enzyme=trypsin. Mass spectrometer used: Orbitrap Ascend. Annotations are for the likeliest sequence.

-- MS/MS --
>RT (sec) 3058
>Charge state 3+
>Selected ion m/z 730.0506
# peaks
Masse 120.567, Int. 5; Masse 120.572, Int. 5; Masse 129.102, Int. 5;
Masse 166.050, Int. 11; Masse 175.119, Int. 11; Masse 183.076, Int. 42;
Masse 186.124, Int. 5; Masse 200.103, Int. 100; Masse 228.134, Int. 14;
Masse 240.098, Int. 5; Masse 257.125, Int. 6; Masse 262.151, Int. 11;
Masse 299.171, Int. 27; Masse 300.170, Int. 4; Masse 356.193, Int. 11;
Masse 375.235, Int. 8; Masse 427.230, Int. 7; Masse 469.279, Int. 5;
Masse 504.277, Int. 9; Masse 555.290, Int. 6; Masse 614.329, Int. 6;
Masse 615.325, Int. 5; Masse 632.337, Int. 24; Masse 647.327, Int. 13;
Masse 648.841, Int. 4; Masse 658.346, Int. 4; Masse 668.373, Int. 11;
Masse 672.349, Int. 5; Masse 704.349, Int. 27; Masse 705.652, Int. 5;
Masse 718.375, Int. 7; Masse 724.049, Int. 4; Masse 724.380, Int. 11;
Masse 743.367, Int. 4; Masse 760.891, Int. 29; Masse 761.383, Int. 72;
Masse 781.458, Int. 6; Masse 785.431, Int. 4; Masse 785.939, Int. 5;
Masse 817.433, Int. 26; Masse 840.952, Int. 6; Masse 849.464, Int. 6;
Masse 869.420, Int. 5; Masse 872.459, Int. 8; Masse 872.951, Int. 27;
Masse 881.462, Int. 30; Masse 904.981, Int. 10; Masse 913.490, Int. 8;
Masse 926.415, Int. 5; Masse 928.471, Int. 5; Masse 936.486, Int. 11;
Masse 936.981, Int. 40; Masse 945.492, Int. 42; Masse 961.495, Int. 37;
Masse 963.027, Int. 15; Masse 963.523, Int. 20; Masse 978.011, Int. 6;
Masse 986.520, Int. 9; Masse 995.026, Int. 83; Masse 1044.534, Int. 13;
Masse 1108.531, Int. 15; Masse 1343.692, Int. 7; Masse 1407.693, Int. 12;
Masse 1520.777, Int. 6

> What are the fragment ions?
* 175.119 = y1
* 262.151 = y2
* 375.235 = y3
* 504.277 = y4
* 632.337 = y5
* 761.383 = y6
* 961.495 = y8
* 1108.531 = y9
* 647.327 = y10^2
* 1407.693 = y11
* 704.349 = y11^2
* 1520.777 = y12
* 760.891 = y12^2
* 817.433 = y13^2
* 881.462 = y14^2
* 945.492 = y15^2
* 995.026 = y16^2
* 200.103 = b2
* 299.171 = b3
* 427.230 = b4
* 555.290 = b5
* 668.373 = b6
* 781.458 = b7
* 614.329 = b10^2
* 743.367 = y6-H2O
* 1044.534 = y9-CH4SO
* 615.325 = y10-CH4SO^2
* 1343.692 = y11-CH4SO
* 672.349 = y11-CH4SO^2
* 785.431 = y13-CH4SO^2
* 849.464 = y14-CH4SO^2
* 872.459 = y14-H2O^2
* 872.951 = y14-NH3^2
* 913.490 = y15-CH4SO^2
* 936.486 = y15-H2O^2
* 936.981 = y15-NH3^2
* 963.027 = y16-CH4SO^2
* 986.520 = y16-NH3^2
* 183.076 = b2-NH3
* 648.841 = b11-H2O^2
* 724.049 = precursor-H2O^3
* 724.380 = precursor-NH3^3
* 228.134 = internal-QV
* 257.125 = internal-QQ
* 356.193 = internal-QVQ
* 469.279 = internal-VQQL
* 785.939 = y13-CH4SO^2 M+1
* 963.523 = y16-CH4SO^2 M+1

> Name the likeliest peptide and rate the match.
AQVQQLINK[Carbamidomethyl]M[Oxidation]SIEQELSR - probable